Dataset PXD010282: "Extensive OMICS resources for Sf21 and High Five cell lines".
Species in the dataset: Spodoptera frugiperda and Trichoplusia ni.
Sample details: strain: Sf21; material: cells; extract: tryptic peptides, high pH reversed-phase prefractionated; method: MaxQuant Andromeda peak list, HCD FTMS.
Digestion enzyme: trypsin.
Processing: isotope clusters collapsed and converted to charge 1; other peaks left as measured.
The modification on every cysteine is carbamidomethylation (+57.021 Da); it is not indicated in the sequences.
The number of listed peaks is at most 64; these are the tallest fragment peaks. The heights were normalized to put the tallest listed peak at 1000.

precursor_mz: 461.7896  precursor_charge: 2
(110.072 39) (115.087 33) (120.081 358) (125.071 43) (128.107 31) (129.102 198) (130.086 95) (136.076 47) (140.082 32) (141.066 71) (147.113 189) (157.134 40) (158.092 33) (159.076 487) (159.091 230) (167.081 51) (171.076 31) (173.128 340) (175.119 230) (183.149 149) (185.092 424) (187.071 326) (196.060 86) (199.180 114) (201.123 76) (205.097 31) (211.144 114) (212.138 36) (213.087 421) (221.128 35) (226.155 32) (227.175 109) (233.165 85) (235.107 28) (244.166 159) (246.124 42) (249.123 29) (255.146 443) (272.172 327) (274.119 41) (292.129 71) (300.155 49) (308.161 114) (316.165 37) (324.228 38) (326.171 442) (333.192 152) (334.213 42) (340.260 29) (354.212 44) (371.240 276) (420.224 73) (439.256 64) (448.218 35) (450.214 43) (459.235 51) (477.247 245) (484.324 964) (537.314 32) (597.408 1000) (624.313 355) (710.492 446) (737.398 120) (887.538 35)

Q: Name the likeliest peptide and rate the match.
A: {"DPLLLVPR": "99%"}

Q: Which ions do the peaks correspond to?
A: {"y1": 175.119, "y2": 272.172, "y3": 371.240, "y4": 484.324, "y5": 597.408, "y6": 710.492, "b2": 213.087, "b3": 326.171, "b4": 439.256, "y1-NH3": 158.092, "y2-NH3": 255.146, "y3-NH3": 354.212, "b3-H2O": 308.161, "a2": 185.092, "PL-CO internal": 183.149, "LL-CO internal": 199.180, "PL internal": 211.144, "LL internal": 227.175, "PLL internal": 324.228, "LLL internal": 340.260}

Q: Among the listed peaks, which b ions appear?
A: b2, b3 and b4.

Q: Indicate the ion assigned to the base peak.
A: Ion y5 is the peak at m/z 597.408: the last 5 residues (LLVPR), charge 1+.

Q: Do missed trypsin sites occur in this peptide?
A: No site was missed.

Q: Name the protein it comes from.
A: Pleckstrin homology domain-containing family J member 1 (LOC118270562, A0A9R0D6N3, Spodoptera frugiperda), residues 144 to 151 (other genes whose proteins hold it: 2).